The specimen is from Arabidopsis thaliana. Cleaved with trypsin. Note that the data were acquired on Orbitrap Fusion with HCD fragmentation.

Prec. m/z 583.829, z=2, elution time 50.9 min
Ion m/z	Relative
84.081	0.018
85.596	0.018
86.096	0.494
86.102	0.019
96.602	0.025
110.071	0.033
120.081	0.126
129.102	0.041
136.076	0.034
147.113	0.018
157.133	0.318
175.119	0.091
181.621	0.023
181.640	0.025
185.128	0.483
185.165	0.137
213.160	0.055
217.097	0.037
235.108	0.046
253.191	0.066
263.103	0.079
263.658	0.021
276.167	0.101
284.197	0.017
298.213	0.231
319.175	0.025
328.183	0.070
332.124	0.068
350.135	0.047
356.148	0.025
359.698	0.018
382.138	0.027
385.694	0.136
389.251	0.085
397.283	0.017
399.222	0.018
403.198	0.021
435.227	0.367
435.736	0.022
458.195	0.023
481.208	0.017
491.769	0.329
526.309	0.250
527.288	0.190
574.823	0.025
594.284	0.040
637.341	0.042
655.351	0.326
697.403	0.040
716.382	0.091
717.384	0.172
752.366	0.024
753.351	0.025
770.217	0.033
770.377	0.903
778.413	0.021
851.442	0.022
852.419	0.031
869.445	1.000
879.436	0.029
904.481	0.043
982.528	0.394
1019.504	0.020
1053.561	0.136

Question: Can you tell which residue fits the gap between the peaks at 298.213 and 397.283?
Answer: A residue mass of 99.068, that of valine (V), matches the observed gap of 99.070.

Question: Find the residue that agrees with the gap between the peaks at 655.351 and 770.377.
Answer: Gap 115.026: aspartate (D), residue mass 115.027.

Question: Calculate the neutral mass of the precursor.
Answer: Neutral mass: 1165.643 Da; formula: (m/z − 1.00728) × 2.

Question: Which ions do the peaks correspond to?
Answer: 86.096 = imm L/I | 110.071 = imm H | 157.133 = a2 | 175.119 = y1 | 185.128 = b2 | 185.165 = IV-CO internal | 213.160 = IV internal | 276.167 = y2 | 284.197 = AIV internal | 298.213 = b3 | 319.175 = y5-H2O²⁺ | 328.183 = y5²⁺ | 382.138 = DEH internal | 385.694 = y6²⁺ | 389.251 = y3 | 397.283 = b4 | 399.222 = AIVD internal | 435.227 = y7²⁺ | 481.208 = VDEH internal | 491.769 = y8²⁺ | 526.309 = y4 | 527.288 = y9²⁺ | 574.823 = precursor-H2O²⁺ | 637.341 = y5-H2O | 655.351 = y5 | 752.366 = y6-H2O | 753.351 = y6-NH3 | 770.377 = y6 | 778.413 = b7 | 851.442 = y7-H2O | 852.419 = y7-NH3 | 869.445 = y7 | 982.528 = y8 | 1053.561 = y9

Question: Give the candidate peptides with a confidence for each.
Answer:
1) LAIVDEHLTR (near certain)

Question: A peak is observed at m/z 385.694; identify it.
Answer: m/z 385.694 is labelled y6²⁺, which refers to the last 6 residues (DEHLTR), charge 2+.

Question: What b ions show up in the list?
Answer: b2, b3, b4 and b7.

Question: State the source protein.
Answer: Methionine S-methyltransferase (MMT1, Q9LTB2), residues 469 to 478 (shared; other genes: 2).

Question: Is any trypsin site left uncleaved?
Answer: No missed cleavages.